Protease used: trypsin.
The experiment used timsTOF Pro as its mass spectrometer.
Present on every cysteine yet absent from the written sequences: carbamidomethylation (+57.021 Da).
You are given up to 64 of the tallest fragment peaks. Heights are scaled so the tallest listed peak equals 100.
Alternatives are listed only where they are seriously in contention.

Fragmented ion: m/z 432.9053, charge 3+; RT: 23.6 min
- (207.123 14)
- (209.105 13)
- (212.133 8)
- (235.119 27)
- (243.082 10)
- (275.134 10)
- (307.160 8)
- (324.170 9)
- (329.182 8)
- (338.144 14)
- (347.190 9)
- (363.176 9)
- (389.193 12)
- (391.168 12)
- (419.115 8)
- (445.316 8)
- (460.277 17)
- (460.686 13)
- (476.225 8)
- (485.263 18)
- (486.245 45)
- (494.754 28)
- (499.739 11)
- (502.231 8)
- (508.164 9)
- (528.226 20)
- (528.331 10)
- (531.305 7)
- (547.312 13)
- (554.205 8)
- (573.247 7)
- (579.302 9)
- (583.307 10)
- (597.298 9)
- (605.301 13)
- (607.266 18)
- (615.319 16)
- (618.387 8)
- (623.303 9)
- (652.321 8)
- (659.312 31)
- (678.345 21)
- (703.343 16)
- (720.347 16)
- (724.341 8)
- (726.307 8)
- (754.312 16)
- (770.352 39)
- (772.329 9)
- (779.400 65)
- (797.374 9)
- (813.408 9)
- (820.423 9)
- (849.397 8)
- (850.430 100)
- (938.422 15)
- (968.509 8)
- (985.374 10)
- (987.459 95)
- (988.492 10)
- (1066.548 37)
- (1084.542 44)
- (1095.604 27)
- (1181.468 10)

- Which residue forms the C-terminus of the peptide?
  Lysine [K].

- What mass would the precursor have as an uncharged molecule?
  Result 1295.694 Da; calc: (m/z − 1.00728) × 3.

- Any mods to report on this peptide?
  No modifications to list.

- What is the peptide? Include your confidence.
  IVPHATMSIEAK, 99%

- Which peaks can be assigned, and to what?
  329.182 y3-H2O | 347.190 y3 | 460.277 y4 | 547.312 y5 | 583.307 y11-H2O^2 | 678.345 y6 | 779.400 y7 | 850.430 y8 | 1066.548 y10-H2O | 1084.542 y10

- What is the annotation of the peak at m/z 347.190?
  Peak m/z 347.190 -> y3: the last 3 residues (EAK), charge 1+.

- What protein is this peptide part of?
  Transcriptional regulator, TraR/DksA family (SAMN05444388_109111, A0A1M5S3S5), residues 111 to 122; the same sequence is also encoded elsewhere (other genes: 1).

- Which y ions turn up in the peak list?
  y3, y4, y5, y6, y7, y8 and y10.